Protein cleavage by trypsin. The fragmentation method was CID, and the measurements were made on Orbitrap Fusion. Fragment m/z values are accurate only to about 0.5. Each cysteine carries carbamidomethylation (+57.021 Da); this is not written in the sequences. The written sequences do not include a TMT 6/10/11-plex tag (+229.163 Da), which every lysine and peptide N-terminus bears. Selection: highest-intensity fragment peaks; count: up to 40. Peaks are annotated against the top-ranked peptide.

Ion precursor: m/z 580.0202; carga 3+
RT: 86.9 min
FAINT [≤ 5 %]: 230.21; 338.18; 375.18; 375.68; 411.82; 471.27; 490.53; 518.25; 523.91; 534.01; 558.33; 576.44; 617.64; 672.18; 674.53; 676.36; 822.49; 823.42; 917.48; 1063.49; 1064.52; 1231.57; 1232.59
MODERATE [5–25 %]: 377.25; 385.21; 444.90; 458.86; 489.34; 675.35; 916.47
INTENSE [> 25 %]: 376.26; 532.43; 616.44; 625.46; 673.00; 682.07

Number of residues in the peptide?
Peptide length = 11 residues.

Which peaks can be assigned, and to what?
376.26 [y1 +K], 489.34 [y2 +L], 576.44 [y3 +S], 675.35 [y4 +V], 822.49 [y5 +F], 411.82 [y5++], 385.21 [b5++], 916.47 [b6 +F], 458.86 [b6++], 1063.49 [b7 +F], 532.43 [b7++], 625.46 [b9++ +VS], 682.07 [b10++ +L], 1231.57 [b9-H2O], 616.44 [b9-H2O++], 673.00 [b10-H2O++], 377.25 [y1 M+1], 490.53 [y2 M+1], 676.36 [y4 M+1], 823.42 [y5 M+1], 917.48 [b6 M+1], 1064.52 [b7 M+1]

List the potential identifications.
1. TLNNPFFVSLK, 99%

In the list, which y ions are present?
y1, y2, y3, y4 and y5.